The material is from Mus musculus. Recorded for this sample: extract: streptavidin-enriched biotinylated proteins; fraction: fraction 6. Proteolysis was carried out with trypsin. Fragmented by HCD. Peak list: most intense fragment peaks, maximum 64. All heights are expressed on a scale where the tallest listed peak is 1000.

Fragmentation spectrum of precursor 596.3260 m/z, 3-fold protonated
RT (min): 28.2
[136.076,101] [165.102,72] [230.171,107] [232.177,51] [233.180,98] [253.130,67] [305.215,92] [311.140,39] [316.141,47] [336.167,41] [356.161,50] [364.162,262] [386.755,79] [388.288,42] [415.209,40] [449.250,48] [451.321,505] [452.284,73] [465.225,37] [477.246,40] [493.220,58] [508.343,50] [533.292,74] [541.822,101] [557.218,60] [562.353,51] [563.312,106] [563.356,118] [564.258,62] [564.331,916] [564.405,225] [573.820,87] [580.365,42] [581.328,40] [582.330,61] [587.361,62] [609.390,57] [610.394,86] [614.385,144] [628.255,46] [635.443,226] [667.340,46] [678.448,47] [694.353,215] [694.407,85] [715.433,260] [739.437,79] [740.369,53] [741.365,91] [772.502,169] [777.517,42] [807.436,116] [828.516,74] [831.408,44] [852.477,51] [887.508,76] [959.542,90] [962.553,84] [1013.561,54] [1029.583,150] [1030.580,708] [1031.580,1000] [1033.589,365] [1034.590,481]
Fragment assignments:
  451.321 y1
  580.365 y2
  694.407 y3
  852.477 y5
  563.312 b3
  694.353 b4
  807.436 b5
  562.353 y2-H2O
  305.215 whole tag
Proposed peptides:
1. (tmtpro)-SGNMIQSANEK(tmtpro) - 0.90
Modifications: a TMTpro tag on the N-terminus and a TMTpro tag on K11
Chemical formula: C62[13C]14H129N17[15N]4O25S
Calculated mass: 1785.9540 Da
Precursor mass error: +1.2 ppm
Explained intensity: 14%
Protein: CLIP-associating protein 1 (Clasp1, Q80TV8)
Organism: Mus musculus
Observed mass: 1785.956 Da
Residues the ladder does not order: S1-N3, S7-A8